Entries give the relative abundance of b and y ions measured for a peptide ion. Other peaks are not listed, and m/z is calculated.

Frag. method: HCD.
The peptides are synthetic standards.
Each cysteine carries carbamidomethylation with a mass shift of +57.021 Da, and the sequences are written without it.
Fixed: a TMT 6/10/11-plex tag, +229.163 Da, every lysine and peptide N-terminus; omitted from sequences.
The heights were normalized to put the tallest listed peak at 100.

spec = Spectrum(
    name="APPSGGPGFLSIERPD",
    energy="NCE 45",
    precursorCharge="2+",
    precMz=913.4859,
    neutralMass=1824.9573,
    ions=[(231.098,100,"y2"),(301.207,76,"b1"),(387.199,30,"y3"),(398.260,12,"b2"),(516.241,12,"y4"),(629.325,7,"y5"),(696.388,20,"b6"),(716.357,20,"y6"),(829.441,17,"y7"),(850.462,13,"b8"),(976.510,5,"y8"),(997.530,5,"b9"),(1033.531,8,"y9"),(1130.584,18,"y10"),(1187.605,7,"y11"),(1244.627,12,"y12"),(1331.659,16,"y13"),(1428.712,11,"y14"),(1525.765,8,"y15")]
)

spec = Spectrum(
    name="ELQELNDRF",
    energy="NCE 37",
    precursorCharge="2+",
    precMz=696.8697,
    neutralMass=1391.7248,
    ions=[(166.086,15,"y1"),(322.187,86,"y2"),(359.213,63,"b1"),(437.214,8,"y3"),(472.297,40,"b2"),(551.257,8,"y4"),(600.355,70,"b3"),(614.330,19,"b8^2"),(664.341,21,"y5"),(729.398,100,"b4"),(842.482,34,"b5"),(921.442,17,"y7"),(956.525,14,"b6"),(1034.526,36,"y8"),(1071.552,57,"b7")]
)

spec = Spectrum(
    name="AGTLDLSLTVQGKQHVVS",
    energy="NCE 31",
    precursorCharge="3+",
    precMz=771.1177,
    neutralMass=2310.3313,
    ions=[(301.207,17,"b1"),(441.246,26,"y4"),(492.295,39,"y7^2"),(556.325,22,"y8^2"),(572.361,17,"b4"),(605.859,35,"y9^2"),(656.383,35,"y10^2"),(687.387,100,"b5"),(712.925,9,"y11^2"),(756.441,26,"y12^2"),(800.472,48,"b6"),(812.983,17,"y13^2"),(872.024,74,"b13^2"),(887.504,65,"b7"),(926.562,13,"y6"),(936.054,96,"b14^2"),(983.584,57,"y7"),(1000.588,22,"b8"),(1101.635,17,"b9"),(1111.642,48,"y8"),(1200.704,17,"b10"),(1210.711,9,"y9"),(1311.758,13,"y10")]
)

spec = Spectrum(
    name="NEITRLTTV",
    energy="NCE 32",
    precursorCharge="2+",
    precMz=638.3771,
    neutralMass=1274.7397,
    ions=[(118.086,6,"y1"),(219.134,69,"y2"),(320.182,12,"y3"),(344.213,54,"b1"),(422.248,100,"b5^2"),(473.256,90,"b2"),(478.790,18,"b6^2"),(529.314,45,"b7^2"),(579.838,90,"b8^2"),(586.340,90,"b3"),(687.387,28,"b4"),(690.414,28,"y6"),(803.499,54,"y7"),(932.541,31,"y8"),(1057.620,8,"b7")]
)